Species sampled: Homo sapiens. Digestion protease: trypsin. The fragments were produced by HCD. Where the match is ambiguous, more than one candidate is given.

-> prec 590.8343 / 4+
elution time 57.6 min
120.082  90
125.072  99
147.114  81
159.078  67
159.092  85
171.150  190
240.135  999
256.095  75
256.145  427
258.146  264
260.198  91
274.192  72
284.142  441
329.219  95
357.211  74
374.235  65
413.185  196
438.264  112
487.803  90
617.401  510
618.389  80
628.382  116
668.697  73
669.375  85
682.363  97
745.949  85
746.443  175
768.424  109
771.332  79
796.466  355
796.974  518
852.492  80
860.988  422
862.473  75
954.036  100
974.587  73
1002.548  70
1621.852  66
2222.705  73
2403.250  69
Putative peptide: ASVVPWETAADVRLHLQQVLK
Estimated probability: 0.99
Next best: -
Modifications: none; Molecular formula: C107H174N30O30; Theoretical neutral mass: 2359.3012 Da; Error: +2.9 ppm; Explained intensity: 73%; Bond coverage: 10 of 20; From protein: Phosphoethanolamine/phosphocholine phosphatase (PHOSPHO1, Q8TCT1); Species: Homo sapiens
Assigned peaks:
240.135	b3-H2O
796.974	y14^2 M+1
617.401	y10^2
284.142	internal PW
256.145	internal PW-CO
860.988	y15^2
796.466	y14^2
258.146	b3
413.185	internal PWE
954.036	y16^2
329.219	a4
260.198	y2
159.092	Imm-W
745.949	y13^2
147.114	y1
852.492	y15-NH3^2
357.211	b4
668.697	y17^3
1002.548	y17^2
159.078	b2